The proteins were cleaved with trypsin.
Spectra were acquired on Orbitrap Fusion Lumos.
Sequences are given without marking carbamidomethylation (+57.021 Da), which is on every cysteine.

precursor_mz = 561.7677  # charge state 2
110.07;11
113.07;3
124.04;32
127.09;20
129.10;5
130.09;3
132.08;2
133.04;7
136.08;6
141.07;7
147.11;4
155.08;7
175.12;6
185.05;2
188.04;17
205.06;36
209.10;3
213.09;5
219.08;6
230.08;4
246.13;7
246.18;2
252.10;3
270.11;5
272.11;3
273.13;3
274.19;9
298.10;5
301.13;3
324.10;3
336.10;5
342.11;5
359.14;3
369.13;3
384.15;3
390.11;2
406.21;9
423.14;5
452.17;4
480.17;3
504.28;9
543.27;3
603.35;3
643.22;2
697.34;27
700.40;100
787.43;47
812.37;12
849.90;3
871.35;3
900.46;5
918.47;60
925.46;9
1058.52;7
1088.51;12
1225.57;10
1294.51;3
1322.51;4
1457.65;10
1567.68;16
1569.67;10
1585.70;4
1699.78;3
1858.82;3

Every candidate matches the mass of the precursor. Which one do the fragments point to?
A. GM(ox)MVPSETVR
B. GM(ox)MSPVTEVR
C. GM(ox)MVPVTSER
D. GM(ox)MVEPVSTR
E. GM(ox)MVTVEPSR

Answer: B, GM(ox)MSPVTEVR.

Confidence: high, 99%
Ions assigned: y_6 at 700.40 | y_8 at 918.47 | y_7 at 787.43 | b_2 at 205.06 | y_2 at 274.19 | y_4 at 504.28 | b_2-CH4SO at 141.07 | int MS at 219.08 | y_1 at 175.12 | b_4 at 423.14 | y_8-H2O at 900.46 | b_3 at 336.10 | b_4-CH4SO at 359.14 | y_5 at 603.35 | b_3-CH4SO at 272.11
Probable co-eluting peptide: GPDNCIQCAHYIDGPHCVK (4+, m/z 561.00): y_1 at 147.11 | b_2 at 155.08 | y_2 at 246.18 | b_3 at 270.11 | b_4 at 384.15 | y_3 at 406.21 | y_4 at 543.27 | y_6 at 697.34 | y_7 at 812.37 | y_8 at 925.46 | y_9 at 1088.51 | y_10 at 1225.57